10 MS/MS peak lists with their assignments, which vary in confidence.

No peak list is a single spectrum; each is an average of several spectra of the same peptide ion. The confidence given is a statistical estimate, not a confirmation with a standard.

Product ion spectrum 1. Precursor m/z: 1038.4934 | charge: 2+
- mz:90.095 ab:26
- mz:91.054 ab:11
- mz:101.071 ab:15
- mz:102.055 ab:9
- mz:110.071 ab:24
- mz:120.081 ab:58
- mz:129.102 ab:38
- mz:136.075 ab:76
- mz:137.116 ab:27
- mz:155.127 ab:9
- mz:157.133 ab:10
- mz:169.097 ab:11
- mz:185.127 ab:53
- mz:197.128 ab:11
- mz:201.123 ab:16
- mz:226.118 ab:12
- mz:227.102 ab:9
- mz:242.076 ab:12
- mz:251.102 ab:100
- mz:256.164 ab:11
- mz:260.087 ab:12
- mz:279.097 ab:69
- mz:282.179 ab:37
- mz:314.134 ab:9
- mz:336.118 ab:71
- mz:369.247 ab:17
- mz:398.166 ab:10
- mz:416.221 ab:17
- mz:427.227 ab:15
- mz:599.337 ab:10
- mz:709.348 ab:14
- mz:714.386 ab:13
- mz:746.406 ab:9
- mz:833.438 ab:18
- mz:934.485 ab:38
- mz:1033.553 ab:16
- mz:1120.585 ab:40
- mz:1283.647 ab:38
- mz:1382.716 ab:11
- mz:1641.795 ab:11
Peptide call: DYGVGSDVYSVTSFTELAR[+10.0083]
ID confidence: 0.99
Mods: a heavy SILAC label on R19; Matched intensity: 69%; Taxon: Escherichia coli; Residues the ladder does not order: D1-Y2, G5-D7, T15-E16
Interpreted peaks: immonium E (102.055), immonium F (120.081), immonium Y (136.075), y1 (185.127), internal VT (201.123), internal GSD-H2O (242.076), a2 (251.102), y2 (256.164), internal GSD (260.087), b2 (279.097), b3 (336.118), y3 (369.247), y5 (599.337), y6 (746.406), y7 (833.438), y8 (934.485), y9 (1033.553), y10 (1120.585), y11 (1283.647), y12 (1382.716), y15 (1641.795)

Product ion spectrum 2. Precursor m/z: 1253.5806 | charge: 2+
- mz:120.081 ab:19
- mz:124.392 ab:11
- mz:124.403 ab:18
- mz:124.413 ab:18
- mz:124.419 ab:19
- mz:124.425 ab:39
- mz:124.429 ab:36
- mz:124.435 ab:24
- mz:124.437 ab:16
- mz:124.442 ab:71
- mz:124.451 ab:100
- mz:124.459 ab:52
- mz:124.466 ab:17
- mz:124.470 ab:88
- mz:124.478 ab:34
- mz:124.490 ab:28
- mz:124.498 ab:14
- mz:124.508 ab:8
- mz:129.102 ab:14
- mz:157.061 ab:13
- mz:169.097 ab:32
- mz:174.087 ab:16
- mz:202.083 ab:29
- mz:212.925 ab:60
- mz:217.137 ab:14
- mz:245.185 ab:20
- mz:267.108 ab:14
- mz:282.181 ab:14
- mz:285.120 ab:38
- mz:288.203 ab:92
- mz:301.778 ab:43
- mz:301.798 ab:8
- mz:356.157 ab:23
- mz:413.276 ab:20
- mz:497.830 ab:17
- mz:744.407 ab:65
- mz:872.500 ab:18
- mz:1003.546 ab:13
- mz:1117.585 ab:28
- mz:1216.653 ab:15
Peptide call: NSTAMLT[+79.9663]TFNEVNMKPIMDLR
ID confidence: 0.40
Close rivals: NSTAMLTT[+79.9663]FNEVNMKPIMDLR, 0.40; NST[+79.9663]AMLTTFNEVNMKPIMDLR, 0.10
Localization is not certain.
Taxon: Escherichia coli
Interpreted peaks (top candidate): immonium F (120.081), a2 (174.087), b2 (202.083), b3-H2O (285.120), y2 (288.203), b4-H2O (356.157), y6 (744.407), y7 (872.500), y8 (1003.546), y9 (1117.585), y10 (1216.653)

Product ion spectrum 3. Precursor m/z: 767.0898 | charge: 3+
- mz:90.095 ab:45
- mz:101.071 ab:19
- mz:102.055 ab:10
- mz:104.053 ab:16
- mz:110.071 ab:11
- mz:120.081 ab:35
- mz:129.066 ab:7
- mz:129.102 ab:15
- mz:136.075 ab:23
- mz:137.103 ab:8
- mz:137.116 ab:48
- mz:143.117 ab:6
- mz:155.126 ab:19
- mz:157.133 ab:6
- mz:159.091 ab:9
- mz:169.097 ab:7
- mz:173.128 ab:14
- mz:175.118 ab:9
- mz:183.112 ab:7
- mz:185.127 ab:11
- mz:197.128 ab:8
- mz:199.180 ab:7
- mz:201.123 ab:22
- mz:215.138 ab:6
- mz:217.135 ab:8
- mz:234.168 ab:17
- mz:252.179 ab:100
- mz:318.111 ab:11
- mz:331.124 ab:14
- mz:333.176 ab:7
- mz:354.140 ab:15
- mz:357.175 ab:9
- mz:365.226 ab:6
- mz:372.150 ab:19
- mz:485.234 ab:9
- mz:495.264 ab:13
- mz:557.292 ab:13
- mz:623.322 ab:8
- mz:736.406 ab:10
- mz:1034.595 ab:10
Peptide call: LSDQIIK[+8.0142]LDLVDAMIQGADPK[+8.0142]
ID confidence: 0.90
Mods: a heavy SILAC label on K7 and a heavy SILAC label on K21; Matched intensity: 59%; Taxon: Escherichia coli; Residues the ladder does not order: L1-S2, D3-I5, I6-D9, L10-M14, G17-D19
Interpreted peaks: immonium Q (101.071), immonium M (104.053), y1-H2O (137.116), y1 (155.126), a2 (173.128), b2-H2O (183.112), b2 (201.123), y2-H2O (234.168), y2 (252.179), internal DAM (318.111), internal SDQ (331.124), internal DQI (357.175), internal K[+8.0142]LD (365.226), internal QGAD (372.150), y5 (495.264), b5 (557.292), y6 (623.322), y7 (736.406), b9 (1034.595)

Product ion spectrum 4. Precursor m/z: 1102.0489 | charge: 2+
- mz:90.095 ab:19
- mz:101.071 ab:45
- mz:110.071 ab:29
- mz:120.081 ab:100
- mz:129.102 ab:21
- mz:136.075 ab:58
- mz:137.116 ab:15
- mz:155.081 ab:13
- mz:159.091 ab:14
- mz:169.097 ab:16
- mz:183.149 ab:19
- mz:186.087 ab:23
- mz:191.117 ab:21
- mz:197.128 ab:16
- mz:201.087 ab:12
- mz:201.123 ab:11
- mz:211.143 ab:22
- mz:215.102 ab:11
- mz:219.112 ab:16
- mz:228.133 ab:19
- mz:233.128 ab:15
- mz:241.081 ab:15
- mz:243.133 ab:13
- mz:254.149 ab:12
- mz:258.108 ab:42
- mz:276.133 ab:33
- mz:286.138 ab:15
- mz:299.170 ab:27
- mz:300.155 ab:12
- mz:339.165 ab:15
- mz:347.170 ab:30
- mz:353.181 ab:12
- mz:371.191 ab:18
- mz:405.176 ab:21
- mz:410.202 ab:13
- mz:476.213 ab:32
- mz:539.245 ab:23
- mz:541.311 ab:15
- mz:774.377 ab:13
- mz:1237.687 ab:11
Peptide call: EAVSALPGFEFGDIAAENLSR[+10.0083]
ID confidence: 0.55
Close rivals: LNETTEELSGVAQAQREAEK, 0.10
Different peptides fit this precursor.
Interpreted peaks (top candidate): immonium F (120.081), b2 (201.087), y2-H2O (254.149), b3 (300.155)

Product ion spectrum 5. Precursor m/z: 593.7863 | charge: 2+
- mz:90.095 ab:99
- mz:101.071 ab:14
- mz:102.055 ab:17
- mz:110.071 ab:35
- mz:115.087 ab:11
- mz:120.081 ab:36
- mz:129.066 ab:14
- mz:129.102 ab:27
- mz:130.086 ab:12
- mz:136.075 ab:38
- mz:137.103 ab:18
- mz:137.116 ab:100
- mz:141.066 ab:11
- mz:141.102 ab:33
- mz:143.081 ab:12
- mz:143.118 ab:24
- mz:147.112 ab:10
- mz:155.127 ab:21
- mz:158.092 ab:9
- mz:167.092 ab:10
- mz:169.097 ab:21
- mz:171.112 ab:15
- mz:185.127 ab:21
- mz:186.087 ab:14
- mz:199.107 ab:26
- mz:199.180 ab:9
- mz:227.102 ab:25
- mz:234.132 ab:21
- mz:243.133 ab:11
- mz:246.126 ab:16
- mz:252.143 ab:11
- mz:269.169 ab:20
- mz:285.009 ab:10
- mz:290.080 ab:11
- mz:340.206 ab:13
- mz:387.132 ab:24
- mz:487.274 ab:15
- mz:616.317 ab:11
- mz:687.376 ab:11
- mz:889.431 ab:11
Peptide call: APEC[+57.0215]IEFANK[+8.0142]
ID confidence: 0.99
Mods: carbamidomethylation on C4 and a heavy SILAC label on K10; Matched intensity: 39%; Taxon: Escherichia coli; Residues the ladder does not order: A1-P2, C4-I5
Interpreted peaks: immonium E (102.055), immonium F (120.081), y1-H2O (137.116), a2 (141.102), y1 (155.127), b2 (169.097), y2-NH3 (252.143), y2 (269.169), y3 (340.206), internal PEC[+57.0215] (387.132), y4 (487.274), y5 (616.317), y7 (889.431)

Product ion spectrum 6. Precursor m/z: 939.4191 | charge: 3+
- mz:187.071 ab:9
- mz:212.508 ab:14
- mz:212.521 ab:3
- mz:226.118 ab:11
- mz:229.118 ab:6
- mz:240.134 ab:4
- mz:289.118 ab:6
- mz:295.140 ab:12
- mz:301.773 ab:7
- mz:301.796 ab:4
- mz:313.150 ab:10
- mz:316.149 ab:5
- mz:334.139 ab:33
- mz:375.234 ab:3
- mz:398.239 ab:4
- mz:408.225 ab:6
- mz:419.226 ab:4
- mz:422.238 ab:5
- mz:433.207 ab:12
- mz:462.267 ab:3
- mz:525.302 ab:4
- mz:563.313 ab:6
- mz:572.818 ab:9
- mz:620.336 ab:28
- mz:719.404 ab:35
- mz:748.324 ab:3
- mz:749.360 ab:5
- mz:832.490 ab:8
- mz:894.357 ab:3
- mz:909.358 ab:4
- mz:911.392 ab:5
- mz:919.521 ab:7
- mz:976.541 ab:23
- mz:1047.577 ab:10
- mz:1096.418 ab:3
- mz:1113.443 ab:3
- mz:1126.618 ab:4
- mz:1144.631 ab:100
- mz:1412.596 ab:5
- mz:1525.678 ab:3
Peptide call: DAFVSNT[+79.9663]Y[+79.9663]DSLDALPAGSIVGTSSLR
ID confidence: 0.25
Close rivals: DAFVSNTY[+79.9663]DS[+79.9663]LDALPAGSIVGTSSLR, 0.20; DAFVSNT[+79.9663]YDS[+79.9663]LDALPAGSIVGTSSLR, 0.20; DAFVS[+79.9663]NTY[+79.9663]DSLDALPAGSIVGTSSLR, 0.15
Localization is not certain.
Interpreted peaks (top candidate): b2 (187.071), internal PAG (226.118), internal LD (229.118), internal PAGS (313.150), internal DSL (316.149), b3 (334.139), y3 (375.234), b4 (433.207), y4 (462.267), internal PAGSIV (525.302), y5 (563.313), y12++ (572.818), y6 (620.336), y7 (719.404), y8 (832.490), y9 (919.521), y10 (976.541), y11 (1047.577), y12-H2O (1126.618), y12 (1144.631)

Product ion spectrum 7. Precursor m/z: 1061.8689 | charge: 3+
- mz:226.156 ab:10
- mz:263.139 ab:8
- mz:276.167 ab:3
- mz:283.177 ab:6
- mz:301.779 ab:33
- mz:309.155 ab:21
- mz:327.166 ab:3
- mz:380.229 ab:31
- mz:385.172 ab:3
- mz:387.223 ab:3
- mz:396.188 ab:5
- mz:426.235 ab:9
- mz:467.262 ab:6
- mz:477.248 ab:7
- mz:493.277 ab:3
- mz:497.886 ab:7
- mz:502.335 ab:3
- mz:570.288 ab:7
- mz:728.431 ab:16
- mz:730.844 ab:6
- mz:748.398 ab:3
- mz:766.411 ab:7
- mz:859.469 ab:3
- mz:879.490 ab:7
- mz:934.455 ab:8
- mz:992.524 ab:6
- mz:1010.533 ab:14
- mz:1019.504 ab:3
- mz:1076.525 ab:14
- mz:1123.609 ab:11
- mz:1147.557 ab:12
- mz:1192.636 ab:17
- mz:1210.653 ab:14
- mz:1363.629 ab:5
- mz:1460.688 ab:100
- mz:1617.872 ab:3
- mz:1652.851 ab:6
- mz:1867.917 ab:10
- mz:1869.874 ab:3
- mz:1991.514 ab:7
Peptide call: LA[+42.0470]TM[+15.9949]SNPVLMLSPGPGVPSEAGC[+57.0215]MPELLTR
ID confidence: 0.65
Close rivals: LA[+42.0470]TMSNPVLM[+15.9949]LSPGPGVPSEAGC[+57.0215]MPELLTR, 0.25
Localization is not certain.
Taxon: Escherichia coli
Interpreted peaks (top candidate): y2 (276.167), internal PGPG (309.155), internal PSEA (385.172), y4 (502.335), y6 (728.431), y13++ (730.844), y7 (859.469), y18++ (934.455), y8 (1019.504), y9 (1076.525), y10 (1147.557), y12 (1363.629), y13 (1460.688), y18 (1867.917)

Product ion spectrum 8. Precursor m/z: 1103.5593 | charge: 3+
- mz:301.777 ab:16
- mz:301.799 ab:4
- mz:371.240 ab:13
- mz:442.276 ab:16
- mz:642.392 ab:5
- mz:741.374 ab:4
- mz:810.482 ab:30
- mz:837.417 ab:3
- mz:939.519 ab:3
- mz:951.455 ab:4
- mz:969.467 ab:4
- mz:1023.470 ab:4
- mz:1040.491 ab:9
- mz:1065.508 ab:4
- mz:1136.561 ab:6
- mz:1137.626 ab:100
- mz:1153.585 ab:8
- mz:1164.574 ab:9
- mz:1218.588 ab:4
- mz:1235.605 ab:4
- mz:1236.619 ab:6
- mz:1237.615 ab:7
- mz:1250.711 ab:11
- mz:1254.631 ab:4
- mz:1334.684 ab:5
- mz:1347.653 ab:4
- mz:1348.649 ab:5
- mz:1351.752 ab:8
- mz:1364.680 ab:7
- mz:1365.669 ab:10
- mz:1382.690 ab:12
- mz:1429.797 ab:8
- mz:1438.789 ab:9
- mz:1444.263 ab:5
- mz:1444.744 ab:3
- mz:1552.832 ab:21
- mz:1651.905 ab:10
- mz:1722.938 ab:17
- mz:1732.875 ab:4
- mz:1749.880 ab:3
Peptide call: LT[+79.9663]QPQNQQQLNNVAVNSTLPTEPATVAPVR
ID confidence: 0.90
Mods: phosphorylation on T2; Matched intensity: 59%; Taxon: Escherichia coli; Residues the ladder does not order: L1-V13, P20-T21, P23-A24, T25-V26, P28-R30
Interpreted peaks: y3 (371.240), y4 (442.276), y6 (642.392), y8 (810.482), y9 (939.519), y11 (1137.626), y12 (1250.711), y13 (1351.752), y14 (1438.789), y15 (1552.832), y16 (1651.905), y17 (1722.938)

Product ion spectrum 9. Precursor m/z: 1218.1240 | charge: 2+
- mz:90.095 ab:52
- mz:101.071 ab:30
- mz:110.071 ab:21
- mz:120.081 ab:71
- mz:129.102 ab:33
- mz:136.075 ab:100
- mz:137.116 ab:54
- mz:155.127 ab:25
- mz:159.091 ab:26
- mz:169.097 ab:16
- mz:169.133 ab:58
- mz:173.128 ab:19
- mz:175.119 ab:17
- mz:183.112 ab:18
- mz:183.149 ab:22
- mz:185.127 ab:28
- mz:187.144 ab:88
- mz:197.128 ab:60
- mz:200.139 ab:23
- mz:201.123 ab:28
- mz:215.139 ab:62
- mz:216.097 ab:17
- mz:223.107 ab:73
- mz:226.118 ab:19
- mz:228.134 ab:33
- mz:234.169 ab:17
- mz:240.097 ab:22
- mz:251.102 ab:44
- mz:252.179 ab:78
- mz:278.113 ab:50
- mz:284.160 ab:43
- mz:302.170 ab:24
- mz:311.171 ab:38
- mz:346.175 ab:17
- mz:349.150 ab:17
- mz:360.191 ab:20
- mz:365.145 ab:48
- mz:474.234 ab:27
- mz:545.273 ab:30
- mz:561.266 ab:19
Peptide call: TISYNLPVYNAFGMIEQEIPK[+8.0142]
ID confidence: 0.60
Interpreted peaks: immonium Q (101.071), immonium F (120.081), immonium Y (136.075), y1-H2O (137.116), y1 (155.127), a2 (187.144), b2-H2O (197.128), b2 (215.139), y2-H2O (234.169), y2 (252.179), b3-H2O (284.160), b3 (302.170), internal YNA (349.150), internal PVY (360.191), internal SYN (365.145), internal PVYN (474.234), internal PVYNA (545.273), b5-H2O (561.266)

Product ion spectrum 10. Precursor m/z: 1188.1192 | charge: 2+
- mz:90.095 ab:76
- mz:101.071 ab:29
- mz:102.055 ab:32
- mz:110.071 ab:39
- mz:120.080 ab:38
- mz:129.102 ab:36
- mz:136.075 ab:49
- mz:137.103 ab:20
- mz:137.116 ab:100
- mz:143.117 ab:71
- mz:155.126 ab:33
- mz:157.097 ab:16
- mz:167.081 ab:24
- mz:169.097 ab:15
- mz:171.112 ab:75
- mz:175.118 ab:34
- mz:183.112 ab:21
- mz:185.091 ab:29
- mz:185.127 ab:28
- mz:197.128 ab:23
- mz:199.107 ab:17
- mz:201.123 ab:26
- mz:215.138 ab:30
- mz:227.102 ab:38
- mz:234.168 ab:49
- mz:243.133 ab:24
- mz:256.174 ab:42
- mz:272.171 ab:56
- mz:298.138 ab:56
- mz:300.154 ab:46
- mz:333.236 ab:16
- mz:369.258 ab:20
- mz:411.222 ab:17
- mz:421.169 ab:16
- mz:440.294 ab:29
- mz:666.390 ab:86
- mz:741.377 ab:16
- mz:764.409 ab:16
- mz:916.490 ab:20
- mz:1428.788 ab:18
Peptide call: GLEVGATGFDPK[+8.0142]VSLDDPEALTK[+8.0142]
ID confidence: 0.90
Mods: a heavy SILAC label on K12 and a heavy SILAC label on K23; Matched intensity: 49%; Taxon: Escherichia coli; Residues the ladder does not order: G1-L2, V4-D10, P11-D17, P18-E19
Interpreted peaks: immonium E (102.055), immonium F (120.080), y1-H2O (137.116), a2 (143.117), y1 (155.126), b2 (171.112), y2 (256.174), internal PEA (298.138), b3 (300.154), internal PK[+8.0142]V (333.236), y3 (369.258), internal PEAL (411.222), internal TGFD (421.169), y4 (440.294), y6 (666.390), y13 (1428.788)

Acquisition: Source species: Escherichia coli. Ions fragmented via HCD.